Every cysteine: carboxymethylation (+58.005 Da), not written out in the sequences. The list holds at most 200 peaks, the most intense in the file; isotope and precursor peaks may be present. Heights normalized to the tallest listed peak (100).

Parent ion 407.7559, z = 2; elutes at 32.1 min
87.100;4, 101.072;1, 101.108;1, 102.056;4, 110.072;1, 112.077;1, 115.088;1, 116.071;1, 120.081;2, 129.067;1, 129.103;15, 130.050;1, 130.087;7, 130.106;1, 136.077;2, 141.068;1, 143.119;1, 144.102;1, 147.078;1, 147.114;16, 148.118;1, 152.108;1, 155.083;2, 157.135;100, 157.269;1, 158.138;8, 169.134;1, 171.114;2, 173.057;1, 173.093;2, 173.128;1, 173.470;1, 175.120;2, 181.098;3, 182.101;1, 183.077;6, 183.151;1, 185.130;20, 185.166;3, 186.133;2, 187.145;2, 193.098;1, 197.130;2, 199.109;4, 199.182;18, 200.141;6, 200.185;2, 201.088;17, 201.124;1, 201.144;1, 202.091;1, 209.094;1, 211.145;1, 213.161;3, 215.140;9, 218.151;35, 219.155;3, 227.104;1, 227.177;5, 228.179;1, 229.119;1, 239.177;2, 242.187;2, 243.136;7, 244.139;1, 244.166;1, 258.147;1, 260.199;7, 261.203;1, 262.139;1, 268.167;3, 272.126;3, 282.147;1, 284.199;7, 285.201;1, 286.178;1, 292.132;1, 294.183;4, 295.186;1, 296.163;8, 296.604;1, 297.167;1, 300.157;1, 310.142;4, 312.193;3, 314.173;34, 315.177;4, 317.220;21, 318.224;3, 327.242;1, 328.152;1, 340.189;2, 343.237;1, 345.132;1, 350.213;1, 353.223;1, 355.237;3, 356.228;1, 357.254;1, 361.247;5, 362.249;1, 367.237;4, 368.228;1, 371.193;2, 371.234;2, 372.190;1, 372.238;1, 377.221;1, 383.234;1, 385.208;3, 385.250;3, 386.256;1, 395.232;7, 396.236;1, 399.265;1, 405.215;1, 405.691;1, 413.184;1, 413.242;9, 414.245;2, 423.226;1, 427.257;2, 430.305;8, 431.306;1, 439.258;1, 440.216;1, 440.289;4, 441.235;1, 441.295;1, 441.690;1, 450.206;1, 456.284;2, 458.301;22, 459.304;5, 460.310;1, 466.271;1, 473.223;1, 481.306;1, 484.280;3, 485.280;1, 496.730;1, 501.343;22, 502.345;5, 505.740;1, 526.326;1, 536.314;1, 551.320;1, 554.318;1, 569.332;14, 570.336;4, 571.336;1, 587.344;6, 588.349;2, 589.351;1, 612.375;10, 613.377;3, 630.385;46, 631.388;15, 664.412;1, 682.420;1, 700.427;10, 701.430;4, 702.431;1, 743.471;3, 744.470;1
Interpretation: ALEALVAK
Match probability: 0.99
Precursor error: +1.5 ppm
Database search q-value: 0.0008
Order not shown by the fragments: none
Explained peaks:
- K immonium, 101.11
- E immonium, 102.06
- y1-H2O, 129.10
- y1-NH3, 130.09
- y1-H2O iso1, 130.11
- int VA-CO, 143.12
- y1, 147.11
- y1 iso1, 148.12
- a2, 157.14
- a2 iso1, 158.14
- int VA, 171.11
- int EA-CO, 173.09
- int EA-H2O, 183.08
- b2, 185.13
- int LV-CO, 185.17
- b2 iso1, 186.13
- y2-H2O, 200.14
- int EA, 201.09
- y2-NH3, 201.12
- int EA iso1, 202.09
- int LV, 213.16
- int LE-CO, 215.14
- y2, 218.15
- y2 iso1, 219.16
- int LE, 243.14
- int LE iso1, 244.14
- int ALV, 284.20
- int ALV iso1, 285.20
- a3, 286.18
- b3-H2O, 296.16
- b3-H2O iso1, 297.17
- b3, 314.17
- b3 iso1, 315.18
- y3, 317.22
- y3 iso1, 318.22
- int ALVA, 355.24
- b4, 385.21
- int EALV, 413.24
- int EALV iso1, 414.25
- int LEAL, 427.26
- y4, 430.31
- y4 iso1, 431.31
- y5, 501.34
- y5 iso1, 502.35
- y6-H2O, 612.38
- y6-H2O iso1, 613.38
- y6, 630.39
- y6 iso1, 631.39
- y7, 743.47
- y7 iso1, 744.47

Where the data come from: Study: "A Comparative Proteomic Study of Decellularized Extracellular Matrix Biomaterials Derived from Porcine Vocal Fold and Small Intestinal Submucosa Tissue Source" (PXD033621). Taxon: Sus scrofa. Sample details: material: vocal fold; treatment: decellularized. The peptides come from proteins digested with trypsin. Note that the instrument was Orbitrap Fusion.